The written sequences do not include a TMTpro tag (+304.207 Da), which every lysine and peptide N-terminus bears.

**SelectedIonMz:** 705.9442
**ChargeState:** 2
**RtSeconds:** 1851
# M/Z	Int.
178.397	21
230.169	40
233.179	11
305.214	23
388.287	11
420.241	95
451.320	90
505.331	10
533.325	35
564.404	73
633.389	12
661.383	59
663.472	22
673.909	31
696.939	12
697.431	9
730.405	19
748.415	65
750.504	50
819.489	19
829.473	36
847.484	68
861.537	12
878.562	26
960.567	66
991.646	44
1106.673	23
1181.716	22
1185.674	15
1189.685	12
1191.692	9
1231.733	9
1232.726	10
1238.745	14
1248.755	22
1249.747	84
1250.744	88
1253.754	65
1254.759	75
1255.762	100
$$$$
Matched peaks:
mz,ion
451.32,y1 +K
564.40,y2 +L
663.47,y3 +V
750.50,y4 +S
878.56,y5 +Q
991.65,y6 +I
420.24,b1 +D
533.33,b2 +I
661.38,b3 +Q
748.42,b4 +S
847.48,b5 +V
960.57,b6 +L
861.54,y5-NH3
730.41,b4-H2O
829.47,b5-H2O
505.33,a2
633.39,a3
819.49,a5
696.94,prec-H2O(2+)
697.43,prec-NH3(2+)
305.21,intact tag
Top candidate: DIQSVLK
Confidence: 0.99
Calculated mass: 1409.8739 Da
Precursor error: -0.0 ppm
Intensity explained: 56%
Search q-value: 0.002
Protein's organism: Saccharomyces cerevisiae
Precursor neutral mass: 1409.874 Da
Order not fixed by the main ion series: none

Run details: Species sampled: Saccharomyces cerevisiae. The protein sample was treated with trypsin for digestion. The data were collected using HCD fragmentation.